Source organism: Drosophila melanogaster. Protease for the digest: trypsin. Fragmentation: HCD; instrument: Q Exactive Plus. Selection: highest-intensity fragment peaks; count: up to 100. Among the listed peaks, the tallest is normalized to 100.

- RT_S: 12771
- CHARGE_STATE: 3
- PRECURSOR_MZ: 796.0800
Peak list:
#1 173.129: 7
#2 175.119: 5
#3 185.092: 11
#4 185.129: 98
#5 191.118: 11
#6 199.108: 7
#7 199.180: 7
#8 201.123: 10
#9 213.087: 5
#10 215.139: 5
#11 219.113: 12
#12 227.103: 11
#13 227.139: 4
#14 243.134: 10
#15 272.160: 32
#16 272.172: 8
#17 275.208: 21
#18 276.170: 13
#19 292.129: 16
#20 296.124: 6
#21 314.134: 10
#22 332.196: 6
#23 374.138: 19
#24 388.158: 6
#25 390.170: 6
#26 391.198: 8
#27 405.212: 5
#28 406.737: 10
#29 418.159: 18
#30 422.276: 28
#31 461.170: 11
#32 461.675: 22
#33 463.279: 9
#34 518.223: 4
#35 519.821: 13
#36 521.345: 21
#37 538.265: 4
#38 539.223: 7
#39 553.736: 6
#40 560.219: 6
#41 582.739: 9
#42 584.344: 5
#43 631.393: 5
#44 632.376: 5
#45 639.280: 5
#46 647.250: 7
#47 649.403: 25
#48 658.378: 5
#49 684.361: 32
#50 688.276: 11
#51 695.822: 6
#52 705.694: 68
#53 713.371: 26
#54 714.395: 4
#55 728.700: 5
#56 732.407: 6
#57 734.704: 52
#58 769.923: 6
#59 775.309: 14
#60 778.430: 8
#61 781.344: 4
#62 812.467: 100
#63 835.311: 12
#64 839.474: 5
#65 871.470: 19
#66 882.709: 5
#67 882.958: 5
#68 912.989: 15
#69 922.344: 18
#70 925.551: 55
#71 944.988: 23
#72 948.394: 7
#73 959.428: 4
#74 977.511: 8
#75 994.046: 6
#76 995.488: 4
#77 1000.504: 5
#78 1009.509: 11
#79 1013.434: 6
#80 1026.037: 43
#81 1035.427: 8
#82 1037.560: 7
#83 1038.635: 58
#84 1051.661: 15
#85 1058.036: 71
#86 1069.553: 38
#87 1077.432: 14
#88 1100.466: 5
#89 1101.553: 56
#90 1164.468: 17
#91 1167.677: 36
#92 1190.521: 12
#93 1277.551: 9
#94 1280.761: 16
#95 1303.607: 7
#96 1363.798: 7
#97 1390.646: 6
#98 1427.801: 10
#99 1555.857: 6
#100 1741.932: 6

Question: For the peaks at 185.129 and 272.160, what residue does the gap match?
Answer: Gap 87.031: serine (S), residue mass 87.032.

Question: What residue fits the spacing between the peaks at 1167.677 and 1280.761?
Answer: Here the gap is 113.084, a match for leucine or isoleucine (L/I) with its residue mass of 113.084.

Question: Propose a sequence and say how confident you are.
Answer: AISPEM[Oxidation]WQM[Oxidation]LELIYQVFKK (prob. 0.99)

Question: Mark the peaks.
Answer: y2 (275.208), y3 (422.276), y4 (521.345), y5 (649.403), y6 (812.467), y6²⁺ (406.737), y7 (925.551), y7²⁺ (463.279), y8 (1038.635), y8²⁺ (519.821), y9 (1167.677), y9²⁺ (584.344), y10 (1280.761), y11 (1427.801), y11²⁺ (714.395), y12 (1555.857), y12²⁺ (778.430), y13 (1741.932), y13²⁺ (871.470), y14²⁺ (944.988), y15²⁺ (1009.509), y16²⁺ (1058.036), y16³⁺ (705.694), y17²⁺ (1101.553), y17³⁺ (734.704), b2 (185.129), b3 (272.160), b8 (959.428), y5-NH3 (632.376), y11-CH4SO (1363.798), y12-NH3²⁺ (769.923), y13-CH4SO²⁺ (839.474), y14-CH4SO²⁺ (912.989), y15-CH4SO²⁺ (977.511), y15-H2O²⁺ (1000.504), y16-CH4SO²⁺ (1026.037), y17-CH4SO²⁺ (1069.553), IS-CO internal (173.129), SP internal (185.092), PE-CO internal (199.108), IS internal (201.123), LE-CO internal (215.139), PE internal (227.103), LE internal (243.134), FK internal (276.170), YQ internal (292.129), SPE-H2O internal (296.124), SPE internal (314.134), PEM[Oxidation] internal (374.138), M[Oxidation]LE internal (390.170), YQV internal (391.198), IYQ internal (405.212), SPEM[Oxidation] internal (461.170), YQVF internal (538.265), PEM[Oxidation]W internal (560.219), PEM[Oxidation]WQ internal (688.276), PEM[Oxidation]WQM[Oxidation] internal (835.311)